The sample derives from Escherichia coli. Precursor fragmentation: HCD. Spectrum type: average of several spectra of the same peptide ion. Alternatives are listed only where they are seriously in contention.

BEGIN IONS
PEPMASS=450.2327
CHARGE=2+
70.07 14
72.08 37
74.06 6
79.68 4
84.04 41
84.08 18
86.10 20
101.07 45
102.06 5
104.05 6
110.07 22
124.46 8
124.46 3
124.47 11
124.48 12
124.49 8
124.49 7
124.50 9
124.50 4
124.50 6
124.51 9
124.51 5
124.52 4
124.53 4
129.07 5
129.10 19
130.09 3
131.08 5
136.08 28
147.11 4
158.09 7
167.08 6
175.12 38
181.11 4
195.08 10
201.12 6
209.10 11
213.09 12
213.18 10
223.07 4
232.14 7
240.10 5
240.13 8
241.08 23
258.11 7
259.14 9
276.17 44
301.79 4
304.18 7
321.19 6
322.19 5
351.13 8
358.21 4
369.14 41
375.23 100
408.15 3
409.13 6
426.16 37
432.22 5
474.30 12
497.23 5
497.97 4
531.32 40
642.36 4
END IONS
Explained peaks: 175.12 y1 +R; 276.17 y2 +T; 375.23 y3 +V; 474.30 y4 +V; 531.32 y5 +G; 241.08 b2 +Q[Gln->pyro-Glu]E; 369.14 b3 +Q; 426.16 b4 +G; 158.09 y1-NH3; 259.14 y2-NH3; 358.21 y3-NH3; 642.36 y6-NH3; 321.19 y6-H2O 2+; 223.07 b2-H2O; 351.13 b3-H2O; 408.15 b4-H2O; 409.13 b4-NH3; 84.04 a1; 213.09 a2; 201.12 int VT; 240.10 int EQ-H2O; 258.11 int EQ; 72.08 Imm-V; 74.06 Imm-T; 101.07 Imm-Q; 102.06 Imm-E
Proposed sequence: Q[Gln->pyro-Glu]EQGVVTR, 99%
Share of listed intensity explained: 63% | Bond coverage: 6 of 7 | From protein: Aromatic amino acid transport protein AroP (aroP, P15993) | Location: 389-396 | Taxon: Escherichia coli